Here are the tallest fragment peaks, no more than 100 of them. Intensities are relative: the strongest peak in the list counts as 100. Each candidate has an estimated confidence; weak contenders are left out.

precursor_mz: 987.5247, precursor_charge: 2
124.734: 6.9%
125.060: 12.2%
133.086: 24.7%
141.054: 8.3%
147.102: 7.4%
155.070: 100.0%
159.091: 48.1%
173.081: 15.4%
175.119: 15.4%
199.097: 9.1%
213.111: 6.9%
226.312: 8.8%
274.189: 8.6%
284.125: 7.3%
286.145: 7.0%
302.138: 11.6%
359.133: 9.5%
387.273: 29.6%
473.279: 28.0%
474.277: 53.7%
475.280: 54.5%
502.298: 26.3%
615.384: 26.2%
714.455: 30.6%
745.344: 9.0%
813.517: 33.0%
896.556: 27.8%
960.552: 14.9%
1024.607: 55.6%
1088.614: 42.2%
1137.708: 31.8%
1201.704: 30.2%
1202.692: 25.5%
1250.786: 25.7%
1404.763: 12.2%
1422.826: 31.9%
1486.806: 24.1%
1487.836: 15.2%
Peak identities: 175.119 y1 +R | 274.189 y2 +V | 387.273 y3 +L | 502.298 y4 +D | 615.384 y5 +L | 714.455 y6 +V | 813.517 y7 +V | 960.552 y8 +M(ox) | 1088.614 y9 +Q | 1201.704 y10 +L | 1486.806 y13 +GDL | 302.138 b3 +VSD | 896.556 y8-64 | 1137.708 y10-64 | 1250.786 y11-64 | 1422.826 y13-64 | 284.125 b3-18 | 359.133 int(DWG) | 159.091 immonium W
Plausible peptides: {"VSDWGDLLQM(ox)VVLDLVR": "99%"}
Modified residues: oxidation on M10 | Chemical formula: C88H144N22O27S | Calculated monoisotopic mass: 1973.0292 Da | Precursor mass error: +2.9 ppm | Matched intensity: 51% | Bond coverage: 12 of 16 | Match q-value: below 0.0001 | Neutral mass: 1973.035 Da

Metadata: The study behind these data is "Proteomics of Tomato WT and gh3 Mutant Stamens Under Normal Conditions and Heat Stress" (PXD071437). The biological material was derived from Solanum lycopersicum. Sample conditions: strain: Micro-Tom; material: stamens from 10 mm floral buds. The enzyme used for digestion was trypsin. Instrument | Q Exactive.